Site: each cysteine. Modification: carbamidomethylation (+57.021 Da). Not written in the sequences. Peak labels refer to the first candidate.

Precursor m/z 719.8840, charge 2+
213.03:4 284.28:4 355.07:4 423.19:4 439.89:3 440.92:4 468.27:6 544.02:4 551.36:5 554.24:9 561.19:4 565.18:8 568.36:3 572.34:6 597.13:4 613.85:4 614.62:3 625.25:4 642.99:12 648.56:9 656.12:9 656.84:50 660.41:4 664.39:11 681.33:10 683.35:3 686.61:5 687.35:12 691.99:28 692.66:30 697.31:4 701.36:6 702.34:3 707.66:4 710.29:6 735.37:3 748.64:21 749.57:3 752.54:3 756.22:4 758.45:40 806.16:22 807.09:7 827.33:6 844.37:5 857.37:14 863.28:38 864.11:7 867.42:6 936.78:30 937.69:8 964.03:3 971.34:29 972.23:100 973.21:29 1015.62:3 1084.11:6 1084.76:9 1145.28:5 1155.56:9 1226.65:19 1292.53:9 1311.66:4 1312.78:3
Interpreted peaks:
572.34	y4
687.35	y5
758.45	y6
857.37	y7
971.34	y8
1084.76	y9
1155.56	y10
1226.65	y11
613.85	y11²⁺
213.03	b2
284.28	b3
355.07	b4
468.27	b5
681.33	b7
752.54	b8
867.42	b9
1292.53	b12
554.24	y4-H2O
565.18	b6-NH3
664.39	b7-NH3
735.37	b8-NH3
What it could be:
- VLAALNVADDYFK: 99%
Modifications: none
Monoisotopic mass: 1437.7504 Da
Explained intensity: 30%
Bonds covered: 9 of 12
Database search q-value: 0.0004
Protein: Cell division protein ZapA (zapA, A0A136WE17)
Organism: Anaerotignum neopropionicum
Measured neutral mass: 1437.753 Da
Specificity: one end was not made by the enzyme
Order not fixed by the main ion series: V1-L2, D10-F12

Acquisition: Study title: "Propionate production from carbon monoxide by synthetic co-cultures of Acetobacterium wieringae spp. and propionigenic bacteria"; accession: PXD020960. Organisms in this study: Acetobacterium wieringae and Anaerotignum neopropionicum DSM 3847. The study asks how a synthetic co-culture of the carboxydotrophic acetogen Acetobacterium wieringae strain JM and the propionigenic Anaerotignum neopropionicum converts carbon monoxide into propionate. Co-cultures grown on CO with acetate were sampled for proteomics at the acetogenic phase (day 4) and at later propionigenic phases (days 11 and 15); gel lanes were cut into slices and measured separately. Conditions of this sample: strain: Acetobacterium wieringae strain JM + Anaerotignum neopropionicum DSM 3847; material: cell pellet; treatment: carbon monoxide with 20 mM acetate; medium: basal medium with 1 mM formate, 0.1 g/L yeast extract, 20 mM acetate, CO/N2/CO2 (50:30:20) headspace; time: day 15; extract: SDS lysate, in-gel trypsin digest; fraction: gel slice 3. The peptides result from digestion with trypsin. Fragmentation: CID; instrument: LTQ Orbitrap. Low-resolution MS/MS; allow 0.5 m/z on fragment masses.